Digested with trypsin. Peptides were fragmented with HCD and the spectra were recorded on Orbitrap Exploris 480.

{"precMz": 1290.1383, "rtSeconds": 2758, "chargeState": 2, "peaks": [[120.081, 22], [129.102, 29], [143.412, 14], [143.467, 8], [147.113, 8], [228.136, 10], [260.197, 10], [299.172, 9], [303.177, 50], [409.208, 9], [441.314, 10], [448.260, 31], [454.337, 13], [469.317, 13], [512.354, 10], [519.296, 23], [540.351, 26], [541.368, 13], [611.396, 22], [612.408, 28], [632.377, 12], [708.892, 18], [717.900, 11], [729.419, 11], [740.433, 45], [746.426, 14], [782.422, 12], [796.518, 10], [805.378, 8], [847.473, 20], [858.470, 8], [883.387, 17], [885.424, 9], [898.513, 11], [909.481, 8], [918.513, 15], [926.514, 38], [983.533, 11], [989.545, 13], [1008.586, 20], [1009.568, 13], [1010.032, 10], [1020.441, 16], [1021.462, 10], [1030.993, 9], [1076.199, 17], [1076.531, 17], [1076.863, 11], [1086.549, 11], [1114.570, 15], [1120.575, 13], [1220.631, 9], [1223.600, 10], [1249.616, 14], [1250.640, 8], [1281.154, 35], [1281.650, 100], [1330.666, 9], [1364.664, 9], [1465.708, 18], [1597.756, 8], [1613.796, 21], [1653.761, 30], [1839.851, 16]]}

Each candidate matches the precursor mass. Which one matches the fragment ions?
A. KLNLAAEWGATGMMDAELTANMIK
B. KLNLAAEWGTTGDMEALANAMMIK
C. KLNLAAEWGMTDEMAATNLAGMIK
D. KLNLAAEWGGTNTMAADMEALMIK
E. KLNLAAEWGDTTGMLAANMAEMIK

Best fit: C

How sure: 0.99
Assignments: 740.433 -> b7 | 926.514 -> b8 | 448.260 -> y4 | 1653.761 -> y16 | 129.102 -> y1-18 | 540.351 -> b5 | 519.296 -> y5 | 611.396 -> b6 | 847.473 -> y8 | 1465.708 -> y14 | 1839.851 -> y17 | 1114.570 -> b10 | 918.513 -> y9 | 746.426 -> y7 | 1249.616 -> y12 | 989.545 -> y10 | 1120.575 -> y11 | 469.317 -> b4 | 632.377 -> y6 | 983.533 -> b9 | 898.513 -> a8 | 228.136 -> int. LN | 260.197 -> y2 | 512.354 -> a5 | 1330.666 -> b12 | 1364.664 -> y13 | 1030.993 -> b19^2+ | 299.172 -> int. NLA | 147.113 -> y1 | 909.481 -> b8-17